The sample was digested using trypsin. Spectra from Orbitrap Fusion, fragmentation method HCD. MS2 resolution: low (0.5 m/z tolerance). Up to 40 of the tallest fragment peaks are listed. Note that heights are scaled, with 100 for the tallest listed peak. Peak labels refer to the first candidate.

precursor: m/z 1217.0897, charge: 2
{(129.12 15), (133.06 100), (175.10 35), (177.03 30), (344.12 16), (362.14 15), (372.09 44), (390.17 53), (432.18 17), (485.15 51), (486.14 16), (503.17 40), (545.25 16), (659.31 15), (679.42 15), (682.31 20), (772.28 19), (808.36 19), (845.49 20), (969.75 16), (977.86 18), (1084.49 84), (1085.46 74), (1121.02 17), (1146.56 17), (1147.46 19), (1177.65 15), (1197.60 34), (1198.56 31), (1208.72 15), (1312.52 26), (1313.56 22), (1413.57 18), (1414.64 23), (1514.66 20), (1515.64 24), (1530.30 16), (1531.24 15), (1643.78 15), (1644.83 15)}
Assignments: 1084.49 (y9+), 390.17 (b3+), 485.15 (b4-H2O+), 372.09 (b3-H2O+), 503.17 (b4+), 175.10 (y1+), 1197.60 (y10+), 1198.56 (y10+ isotope), 1312.52 (y11+), 1313.56 (y11+ isotope), 845.49 (y6+), 1514.66 (y13+), 682.31 (y5+), 772.28 (b7-H2O+), 1413.57 (y12+), 1121.02 (y20-H2O++ or b20-H2O++), 432.18 (y3+), 545.25 (y4+), 659.31 (b6-H2O+), 1643.78 (y14+), 1644.83 (y14+ isotope), 362.14 (a3+)
Candidates, best first:
1) [+43.0058]-MNTISSLETTDLPAAYHIEQR	0.90
Monoisotopic mass: 2432.1642 Da; Precursor error: +0.3 ppm; Backbone bonds with an ion: 13 of 20; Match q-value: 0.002; Measured neutral mass: 2432.165 Da; Order not fixed by the main ion series: M1-T3, S5-L7, P13-A15, E19-Q20